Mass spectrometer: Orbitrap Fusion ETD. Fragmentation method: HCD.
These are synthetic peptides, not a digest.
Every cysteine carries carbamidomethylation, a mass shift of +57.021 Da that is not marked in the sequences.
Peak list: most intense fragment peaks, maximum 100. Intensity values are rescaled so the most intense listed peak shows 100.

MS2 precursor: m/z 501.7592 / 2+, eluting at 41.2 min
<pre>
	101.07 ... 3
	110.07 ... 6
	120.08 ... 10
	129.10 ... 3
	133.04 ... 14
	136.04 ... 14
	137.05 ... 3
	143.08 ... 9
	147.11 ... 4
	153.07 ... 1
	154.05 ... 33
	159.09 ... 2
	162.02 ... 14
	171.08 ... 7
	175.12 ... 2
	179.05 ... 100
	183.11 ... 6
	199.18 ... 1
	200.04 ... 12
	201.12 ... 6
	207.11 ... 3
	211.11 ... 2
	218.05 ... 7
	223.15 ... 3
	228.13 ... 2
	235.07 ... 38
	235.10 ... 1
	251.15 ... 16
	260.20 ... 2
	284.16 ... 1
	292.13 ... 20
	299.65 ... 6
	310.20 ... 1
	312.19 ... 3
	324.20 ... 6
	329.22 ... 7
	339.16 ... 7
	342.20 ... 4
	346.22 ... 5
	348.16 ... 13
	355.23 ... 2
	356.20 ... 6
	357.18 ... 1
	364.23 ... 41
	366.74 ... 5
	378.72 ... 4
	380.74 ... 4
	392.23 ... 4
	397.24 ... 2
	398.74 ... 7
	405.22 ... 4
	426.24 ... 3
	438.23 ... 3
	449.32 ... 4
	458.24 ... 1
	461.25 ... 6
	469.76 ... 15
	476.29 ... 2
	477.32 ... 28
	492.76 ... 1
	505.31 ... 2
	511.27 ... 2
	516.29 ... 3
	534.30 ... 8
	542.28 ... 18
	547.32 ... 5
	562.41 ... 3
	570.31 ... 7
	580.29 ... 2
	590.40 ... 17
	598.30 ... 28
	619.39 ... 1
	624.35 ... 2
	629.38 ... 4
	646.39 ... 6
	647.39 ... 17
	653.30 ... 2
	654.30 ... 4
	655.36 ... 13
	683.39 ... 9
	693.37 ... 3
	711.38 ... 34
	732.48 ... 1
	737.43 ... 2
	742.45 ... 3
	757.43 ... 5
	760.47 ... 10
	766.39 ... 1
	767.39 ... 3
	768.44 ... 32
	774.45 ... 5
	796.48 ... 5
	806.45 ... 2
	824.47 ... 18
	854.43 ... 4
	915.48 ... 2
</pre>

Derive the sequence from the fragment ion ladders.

The precursor ion at m/z 501.7592 carries charge 2+, so its neutral mass is 1001.504 Da.

From a start of water plus a proton (19.018), the y ions read from the C-terminal end:
y1 179.05: +160.03 = C(+57.02)
y2 292.13: +113.08 = L/I
y3 405.22: +113.09 = L/I
y4 542.28: +137.06 = H
y5 655.36: +113.08 = L/I
y6 768.44: +113.08 = L/I
y7 915.48: +147.04 = M(+15.99)
Step from the final y ion to the whole peptide (MH+): 87.03 = S

In the b series, reading runs from the N-terminus and begins at a proton (1.007):
b2 235.07: +234.06 = a gap consistent with M(+15.99) + S
b3 348.16: +113.09 = L/I
b4 461.25: +113.09 = L/I
b5 598.30: +137.05 = H
b6 711.38: +113.08 = L/I
b7 824.47: +113.09 = L/I
Going from the last b ion to the whole peptide (MH+ minus water): 160.03 = C(+57.02)

SM[Oxidation]ILHLLC is the matched peptide, and its calculated mass is 1001.504 Da. The mass differences alone cannot distinguish L from I.

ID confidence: 99%
Ion assignments: 179.05 is y1; 364.23 is int ILH; 235.07 is b2; 711.38 is b6; 768.44 is y6; 477.32 is int ILHL; 598.30 is b5; 292.13 is y2; 824.47 is b7; 542.28 is y4; 647.39 is b6-CH4SO; 251.15 is int LH; 469.76 is precursor-CH4SO²⁺; 133.04 is immonium C(cam); 655.36 is y5; 348.16 is b3; 760.47 is b7-CH4SO; 683.39 is a6; 534.30 is b5-CH4SO; 171.08 is b2-CH4SO; 570.31 is a5; 110.07 is immonium H; 356.20 is b6²⁺; 299.65 is b5²⁺; 461.25 is b4; 796.48 is a7; 405.22 is y3; 426.24 is y7-CH4SO²⁺; 693.37 is b6-H2O; 223.15 is int LH-CO; 580.29 is b5-H2O; 511.27 is int M[Oxidation]ILH; 915.48 is y7; 397.24 is b4-CH4SO; 458.24 is y7²⁺; 284.16 is b3-CH4SO